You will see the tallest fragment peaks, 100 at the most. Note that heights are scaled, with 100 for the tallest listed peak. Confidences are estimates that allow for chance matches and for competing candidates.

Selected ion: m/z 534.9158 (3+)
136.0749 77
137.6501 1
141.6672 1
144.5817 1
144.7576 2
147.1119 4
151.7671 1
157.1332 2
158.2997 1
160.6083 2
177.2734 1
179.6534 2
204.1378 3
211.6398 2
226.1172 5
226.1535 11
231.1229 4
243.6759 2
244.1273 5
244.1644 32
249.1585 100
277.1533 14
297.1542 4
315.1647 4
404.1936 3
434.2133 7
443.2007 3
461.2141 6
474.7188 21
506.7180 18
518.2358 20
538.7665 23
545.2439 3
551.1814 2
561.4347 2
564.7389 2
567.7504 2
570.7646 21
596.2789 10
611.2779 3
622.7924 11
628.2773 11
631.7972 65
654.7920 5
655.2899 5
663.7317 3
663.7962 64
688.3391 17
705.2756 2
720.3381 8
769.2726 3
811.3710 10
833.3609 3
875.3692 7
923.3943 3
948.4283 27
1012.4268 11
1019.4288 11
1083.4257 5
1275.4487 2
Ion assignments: [(136.0749, "imm. Y"), (147.1119, "y1"), (226.1535, "y2-18"), (244.1273, "internal DK"), (244.1644, "y2"), (249.1585, "a2"), (277.1533, "b2"), (315.1647, "internal ADK"), (404.1936, "y3"), (461.2141, "y4"), (474.7188, "y9-64(2+)"), (506.7180, "y9(2+)"), (518.2358, "y5"), (538.7665, "y10-64(2+)"), (570.7646, "y10(2+)"), (596.2789, "y11-64(2+)"), (628.2773, "y11(2+)"), (631.7972, "y12-64(2+)"), (654.7920, "y12-18(2+)"), (655.2899, "y12-18(2+) M+1"), (663.7962, "y12(2+)"), (688.3391, "y13-64(2+)"), (720.3381, "y13(2+)"), (811.3710, "y8-64"), (875.3692, "y8"), (948.4283, "y9-64"), (1012.4268, "y9")]
Peptide: YIADKHN(-17.03)M(+15.99)LGGC(+57.02)PK 70%
Measured neutral mass: 1601.726 Da

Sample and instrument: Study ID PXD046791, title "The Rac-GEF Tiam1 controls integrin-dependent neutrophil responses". Origin (species): Mus musculus. The study asks how the Rac-GEF Tiam1 controls neutrophil adhesion, migration and effector responses. Proteins binding nucleotide-free GST-Rac1-G15A were pulled down from fMLP-stimulated wild type and Tiam1 knockout mouse neutrophils and identified by mass spectrometry. Conditions of this sample: material: neutrophils; treatment: fMLP; bait GST-Rac1-G15A; extract: GST-Rac1-G15A pull-down, high-pH reversed-phase fractions. Protein digestion was performed with trypsin. Precursors were fragmented using HCD; instrument: Orbitrap Fusion Lumos.